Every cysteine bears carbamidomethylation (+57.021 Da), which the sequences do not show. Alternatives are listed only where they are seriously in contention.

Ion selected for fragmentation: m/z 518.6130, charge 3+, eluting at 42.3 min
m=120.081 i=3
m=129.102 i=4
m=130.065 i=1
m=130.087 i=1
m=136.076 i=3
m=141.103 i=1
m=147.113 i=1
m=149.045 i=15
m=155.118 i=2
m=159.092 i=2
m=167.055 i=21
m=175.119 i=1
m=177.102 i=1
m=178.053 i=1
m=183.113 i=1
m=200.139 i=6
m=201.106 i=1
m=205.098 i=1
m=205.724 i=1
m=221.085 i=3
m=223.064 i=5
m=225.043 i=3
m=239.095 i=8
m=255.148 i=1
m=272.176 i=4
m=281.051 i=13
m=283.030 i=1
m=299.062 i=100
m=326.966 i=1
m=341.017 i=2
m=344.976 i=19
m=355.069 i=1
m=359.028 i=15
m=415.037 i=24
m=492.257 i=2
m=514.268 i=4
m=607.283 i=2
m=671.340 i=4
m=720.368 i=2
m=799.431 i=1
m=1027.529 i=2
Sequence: NIWIPMKPYYTK
How sure: 90%
Formula: C76H112N16O17S; Monoisotopic mass: 1552.8112 Da; Error: +3.8 ppm; Share of listed intensity explained: 10%; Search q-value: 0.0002; Protein: ATP synthase F(0) complex subunit j, mitochondrial (ATP5MJ, P56378); Protein positions: 8-19; Precursor neutral mass: 1552.817 Da; Order not shown by the fragments: N1-I4, P5-M6, P8-T11
Annotation: 129.102 is y1-H2O | 130.087 is y1-NH3 | 136.076 is Imm-Y | 147.113 is y1 | 159.092 is Imm-W | 200.139 is a2 | 514.268 is y8++ | 671.340 is y5 | 799.431 is y6 | 1027.529 is y8

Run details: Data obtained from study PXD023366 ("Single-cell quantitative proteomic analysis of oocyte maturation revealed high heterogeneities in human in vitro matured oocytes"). Source species: Homo sapiens. Single oocytes lysed in RapiGest, reduced with DTT, alkylated with iodoacetamide, digested with trypsin, desalted on StageTips; label-free LC-MS/MS on a Q Exactive HF. The sample: material: oocyte (single cell); time: germinal vesicle stage; treatment: none (immature). enzyme=trypsin. Fragment spectra were generated by HCD and measured on Q Exactive HF.